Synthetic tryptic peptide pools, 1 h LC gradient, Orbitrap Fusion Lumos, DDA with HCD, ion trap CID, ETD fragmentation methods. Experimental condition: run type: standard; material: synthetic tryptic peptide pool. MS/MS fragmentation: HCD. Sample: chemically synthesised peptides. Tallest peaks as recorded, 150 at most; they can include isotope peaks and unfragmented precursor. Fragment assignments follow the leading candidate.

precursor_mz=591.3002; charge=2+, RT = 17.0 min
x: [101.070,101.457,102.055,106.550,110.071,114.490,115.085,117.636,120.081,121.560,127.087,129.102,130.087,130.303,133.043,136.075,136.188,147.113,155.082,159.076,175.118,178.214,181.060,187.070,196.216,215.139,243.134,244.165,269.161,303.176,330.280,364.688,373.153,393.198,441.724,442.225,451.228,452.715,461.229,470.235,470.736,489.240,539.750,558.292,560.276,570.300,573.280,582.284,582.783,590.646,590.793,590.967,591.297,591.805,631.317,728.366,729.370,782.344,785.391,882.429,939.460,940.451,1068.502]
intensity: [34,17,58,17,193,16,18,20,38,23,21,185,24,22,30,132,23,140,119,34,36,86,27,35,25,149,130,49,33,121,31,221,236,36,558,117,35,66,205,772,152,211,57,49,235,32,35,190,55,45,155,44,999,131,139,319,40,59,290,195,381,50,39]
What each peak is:
mz,ion
175.118,y1
303.176,y2
489.240,y4
560.276,y5
631.317,y6
728.366,y7
364.688,y7^2
785.391,y8
393.198,y8^2
441.724,y9^2
939.460,y10
470.235,y10^2
1068.502,y11
243.134,b2
461.229,y10-18^2
215.139,a2
591.297,precursor^2
127.087,GP-28 internal
155.082,GP internal
159.076,EG-28 internal
187.070,EG internal
451.228,PGPAAG internal
101.070,Imm-Q
102.055,Imm-E
442.225,y9^2 13C
470.736,y10^2 13C
591.805,precursor^2 13C
729.370,y7 13C
940.451,y10 13C
Likeliest peptide: LEGPGPAAGEQR
Conf.: 99%
Could also be: nothing close
Precursor mass error: +1.9 ppm
Intensity explained: 71%
Backbone bonds with an ion: 10 of 11
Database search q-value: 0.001
Observed mass: 1180.586 Da
Residues the ladder does not order: G9-E10